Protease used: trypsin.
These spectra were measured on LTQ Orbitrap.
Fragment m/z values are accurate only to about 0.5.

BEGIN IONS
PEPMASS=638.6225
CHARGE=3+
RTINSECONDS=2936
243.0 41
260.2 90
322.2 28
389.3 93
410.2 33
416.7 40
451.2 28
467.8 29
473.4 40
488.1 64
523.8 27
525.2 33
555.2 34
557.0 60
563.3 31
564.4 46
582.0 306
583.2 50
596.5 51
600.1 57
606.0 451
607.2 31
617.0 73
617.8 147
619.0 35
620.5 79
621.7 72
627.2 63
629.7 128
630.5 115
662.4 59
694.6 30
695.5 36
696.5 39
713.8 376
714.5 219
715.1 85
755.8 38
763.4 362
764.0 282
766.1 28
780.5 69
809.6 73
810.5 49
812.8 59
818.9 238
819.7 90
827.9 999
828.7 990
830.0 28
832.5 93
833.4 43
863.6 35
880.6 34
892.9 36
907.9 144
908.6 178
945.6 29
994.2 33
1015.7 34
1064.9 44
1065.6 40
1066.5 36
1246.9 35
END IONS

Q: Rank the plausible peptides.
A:
- VC[+57.0215]EVC[+57.0215]SAYLGLHDNDR[+6.0201] | 99%

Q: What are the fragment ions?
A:
mz,ion
260.2,b2
389.3,b3
410.2,y3
473.4,y8^2
488.1,b4
525.2,y4
606.0,y15^3
617.8,b11-H2O^2
662.4,y5
695.5,b12^2
713.8,y12^2
763.4,y13^2
818.9,y14-H2O^2
827.9,y14^2
832.5,y7
833.4,y7 isotope
907.9,y15^2
945.6,y8

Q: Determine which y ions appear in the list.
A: y3, y4, y5, y7, y8, y12, y13, y14 and y15.

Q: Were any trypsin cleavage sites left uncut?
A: No missed sites.

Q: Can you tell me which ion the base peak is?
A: That's y14^2 at m/z 827.9, in other words the last 14 residues (EVCSAYLGLHDNDR), charge 2+.